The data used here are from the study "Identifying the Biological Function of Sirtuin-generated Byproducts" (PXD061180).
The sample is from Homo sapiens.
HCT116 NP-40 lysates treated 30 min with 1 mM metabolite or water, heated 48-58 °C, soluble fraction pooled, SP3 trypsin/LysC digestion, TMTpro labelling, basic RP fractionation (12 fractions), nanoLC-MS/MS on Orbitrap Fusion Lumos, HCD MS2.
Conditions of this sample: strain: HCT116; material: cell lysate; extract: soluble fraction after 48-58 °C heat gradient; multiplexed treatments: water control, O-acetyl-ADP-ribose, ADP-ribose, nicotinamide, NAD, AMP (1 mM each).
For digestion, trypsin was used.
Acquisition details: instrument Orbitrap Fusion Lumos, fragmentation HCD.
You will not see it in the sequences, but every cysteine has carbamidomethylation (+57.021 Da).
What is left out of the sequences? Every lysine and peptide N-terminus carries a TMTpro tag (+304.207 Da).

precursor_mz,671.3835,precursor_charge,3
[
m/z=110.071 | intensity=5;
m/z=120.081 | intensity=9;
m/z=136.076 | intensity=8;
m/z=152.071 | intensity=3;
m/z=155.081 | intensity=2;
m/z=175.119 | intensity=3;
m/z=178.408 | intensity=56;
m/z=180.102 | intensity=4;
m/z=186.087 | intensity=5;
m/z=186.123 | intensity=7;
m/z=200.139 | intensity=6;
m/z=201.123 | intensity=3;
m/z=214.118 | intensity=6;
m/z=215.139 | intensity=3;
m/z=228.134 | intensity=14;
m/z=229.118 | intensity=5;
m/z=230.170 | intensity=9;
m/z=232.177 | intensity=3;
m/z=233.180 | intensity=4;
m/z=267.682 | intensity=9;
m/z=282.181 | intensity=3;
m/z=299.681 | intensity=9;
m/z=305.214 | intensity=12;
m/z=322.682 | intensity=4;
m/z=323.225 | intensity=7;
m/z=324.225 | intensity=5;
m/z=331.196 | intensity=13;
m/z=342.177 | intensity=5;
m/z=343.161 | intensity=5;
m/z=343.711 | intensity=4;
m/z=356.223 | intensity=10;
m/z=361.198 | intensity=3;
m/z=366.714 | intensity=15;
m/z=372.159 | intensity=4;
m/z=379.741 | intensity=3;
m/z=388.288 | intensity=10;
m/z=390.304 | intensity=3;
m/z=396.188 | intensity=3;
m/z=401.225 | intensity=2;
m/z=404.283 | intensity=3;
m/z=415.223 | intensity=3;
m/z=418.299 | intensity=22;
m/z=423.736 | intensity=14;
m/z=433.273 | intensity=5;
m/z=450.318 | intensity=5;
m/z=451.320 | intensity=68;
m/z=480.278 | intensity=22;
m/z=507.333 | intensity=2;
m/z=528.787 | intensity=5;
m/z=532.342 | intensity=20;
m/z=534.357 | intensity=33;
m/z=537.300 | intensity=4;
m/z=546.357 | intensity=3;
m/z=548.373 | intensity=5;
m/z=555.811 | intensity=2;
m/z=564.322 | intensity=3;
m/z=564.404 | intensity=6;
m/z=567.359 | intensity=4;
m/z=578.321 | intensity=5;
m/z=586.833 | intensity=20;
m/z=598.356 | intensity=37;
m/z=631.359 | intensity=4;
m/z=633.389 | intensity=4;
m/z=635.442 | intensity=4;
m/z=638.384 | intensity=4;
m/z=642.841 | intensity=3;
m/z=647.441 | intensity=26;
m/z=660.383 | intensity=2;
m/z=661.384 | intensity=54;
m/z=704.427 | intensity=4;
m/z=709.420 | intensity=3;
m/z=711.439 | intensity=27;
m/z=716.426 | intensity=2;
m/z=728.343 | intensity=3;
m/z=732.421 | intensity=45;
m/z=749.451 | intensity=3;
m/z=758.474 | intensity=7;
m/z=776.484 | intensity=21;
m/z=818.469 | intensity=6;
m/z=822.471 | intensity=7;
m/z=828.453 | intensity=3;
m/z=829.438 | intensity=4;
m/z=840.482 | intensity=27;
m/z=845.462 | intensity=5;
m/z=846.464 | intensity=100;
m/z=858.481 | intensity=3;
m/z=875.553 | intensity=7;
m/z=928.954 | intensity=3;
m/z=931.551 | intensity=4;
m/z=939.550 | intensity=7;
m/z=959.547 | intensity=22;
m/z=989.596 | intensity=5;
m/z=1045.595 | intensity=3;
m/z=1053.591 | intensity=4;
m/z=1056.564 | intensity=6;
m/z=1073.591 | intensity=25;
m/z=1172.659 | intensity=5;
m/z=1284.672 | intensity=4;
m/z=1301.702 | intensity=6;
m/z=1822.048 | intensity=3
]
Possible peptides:
  LNEANLNVELM[Oxidation]K, probability 99%
Modifications: oxidation on M11 | Chemical formula: C75[13C]14H152N18[15N]4O27S | Monoisotopic mass: 2011.1269 Da | Mass error: +0.9 ppm | Intensity explained: 68% | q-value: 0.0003 | Source protein: N-terminal kinase-like protein (SCYL1, Q96KG9) | Protein positions: 419-430 | Neutral mass: 2011.129 Da
Fragment assignments: 451.320 -> y(1); 598.356 -> y(2); 299.681 -> y(2)++; 711.439 -> y(3); 356.223 -> y(3)++; 840.482 -> y(4); 939.550 -> y(5); 1053.591 -> y(6); 418.299 -> b(1); 532.342 -> b(2); 661.384 -> b(3); 732.421 -> b(4); 846.464 -> b(5); 959.547 -> b(6); 1073.591 -> b(7); 1172.659 -> b(8); 1301.702 -> b(9); 534.357 -> y(2)-CH4SO; 267.682 -> y(2)-CH4SO++; 647.441 -> y(3)-CH4SO; 324.225 -> y(3)-CH4SO++; 776.484 -> y(4)-CH4SO; 822.471 -> y(4)-H2O; 875.553 -> y(5)-CH4SO; 989.596 -> y(6)-CH4SO; 828.453 -> b(5)-H2O; 829.438 -> b(5)-NH3; 1056.564 -> b(7)-NH3; 1284.672 -> b(9)-NH3; 390.304 -> a(1); 633.389 -> a(3); 704.427 -> a(4); 818.469 -> a(5); 931.551 -> a(6); 1045.595 -> a(7); 186.087 -> internal AN; 186.123 -> internal NV-CO; 200.139 -> internal NL-CO; 201.123 -> internal VE-CO; 214.118 -> internal NV; 228.134 -> internal NL; 229.118 -> internal VE; 342.177 -> internal NLN; 343.161 -> internal NVE; 305.214 -> whole tag